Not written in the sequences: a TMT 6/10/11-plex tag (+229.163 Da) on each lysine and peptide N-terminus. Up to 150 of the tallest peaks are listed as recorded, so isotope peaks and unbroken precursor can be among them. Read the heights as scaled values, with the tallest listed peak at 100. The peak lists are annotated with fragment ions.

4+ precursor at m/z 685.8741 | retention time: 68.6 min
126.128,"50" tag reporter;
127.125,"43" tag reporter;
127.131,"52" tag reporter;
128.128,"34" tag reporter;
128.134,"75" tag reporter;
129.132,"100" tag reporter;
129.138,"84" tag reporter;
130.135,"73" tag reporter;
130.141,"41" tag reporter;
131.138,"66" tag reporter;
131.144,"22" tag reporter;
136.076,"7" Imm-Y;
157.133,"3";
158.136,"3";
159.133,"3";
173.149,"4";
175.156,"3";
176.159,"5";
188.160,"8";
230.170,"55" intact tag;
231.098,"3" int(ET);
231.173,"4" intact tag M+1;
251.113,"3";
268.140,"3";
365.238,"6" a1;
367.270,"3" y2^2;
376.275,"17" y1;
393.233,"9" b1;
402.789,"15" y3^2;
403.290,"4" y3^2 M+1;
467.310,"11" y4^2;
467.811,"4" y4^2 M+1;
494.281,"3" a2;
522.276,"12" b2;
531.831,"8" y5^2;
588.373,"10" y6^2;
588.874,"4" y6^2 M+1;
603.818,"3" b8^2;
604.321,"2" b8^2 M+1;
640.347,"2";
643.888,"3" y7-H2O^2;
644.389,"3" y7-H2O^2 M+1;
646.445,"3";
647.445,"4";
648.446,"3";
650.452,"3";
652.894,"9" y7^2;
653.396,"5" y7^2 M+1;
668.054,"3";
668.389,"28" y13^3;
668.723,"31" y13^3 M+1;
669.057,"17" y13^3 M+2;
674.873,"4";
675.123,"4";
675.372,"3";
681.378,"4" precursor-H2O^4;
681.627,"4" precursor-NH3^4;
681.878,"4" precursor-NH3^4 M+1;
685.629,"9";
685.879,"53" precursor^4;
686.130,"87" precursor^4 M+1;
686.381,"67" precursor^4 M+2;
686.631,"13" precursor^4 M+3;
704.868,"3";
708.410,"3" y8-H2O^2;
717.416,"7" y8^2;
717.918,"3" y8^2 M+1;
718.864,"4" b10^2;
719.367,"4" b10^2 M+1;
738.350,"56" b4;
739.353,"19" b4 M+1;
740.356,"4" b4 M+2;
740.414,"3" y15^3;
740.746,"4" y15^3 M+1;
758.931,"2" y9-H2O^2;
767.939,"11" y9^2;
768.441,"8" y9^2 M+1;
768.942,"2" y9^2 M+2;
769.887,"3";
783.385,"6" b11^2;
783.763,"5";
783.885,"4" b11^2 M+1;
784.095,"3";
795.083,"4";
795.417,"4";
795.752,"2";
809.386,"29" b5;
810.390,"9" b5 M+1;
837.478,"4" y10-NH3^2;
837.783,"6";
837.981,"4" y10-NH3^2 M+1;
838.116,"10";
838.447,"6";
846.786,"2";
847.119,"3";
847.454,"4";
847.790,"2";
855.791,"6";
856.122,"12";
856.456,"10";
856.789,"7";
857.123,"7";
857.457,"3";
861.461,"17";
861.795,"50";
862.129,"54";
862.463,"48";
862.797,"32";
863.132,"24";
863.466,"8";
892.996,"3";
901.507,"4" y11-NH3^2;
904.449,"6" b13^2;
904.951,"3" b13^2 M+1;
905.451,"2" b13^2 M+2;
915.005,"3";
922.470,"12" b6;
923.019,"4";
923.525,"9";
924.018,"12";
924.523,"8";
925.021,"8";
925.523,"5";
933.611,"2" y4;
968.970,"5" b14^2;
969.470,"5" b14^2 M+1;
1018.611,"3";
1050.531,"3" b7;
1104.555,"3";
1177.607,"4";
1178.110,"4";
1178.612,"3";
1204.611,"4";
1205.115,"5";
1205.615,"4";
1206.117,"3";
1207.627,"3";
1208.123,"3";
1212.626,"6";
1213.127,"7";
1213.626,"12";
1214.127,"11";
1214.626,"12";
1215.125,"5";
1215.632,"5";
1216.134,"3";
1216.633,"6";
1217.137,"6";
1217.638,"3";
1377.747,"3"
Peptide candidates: {"YETDAIQRTEELEEAKK": 0.99}
Calculated monoisotopic mass: 2739.4899 Da
Precursor neutral mass: 2739.467 Da
Order not fixed by the main ion series: T3-D4

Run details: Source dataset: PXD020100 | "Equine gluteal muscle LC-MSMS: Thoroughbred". The sample was sourced from Equus caballus. Digestion was done with trypsin. Instrument: Q Exactive HF.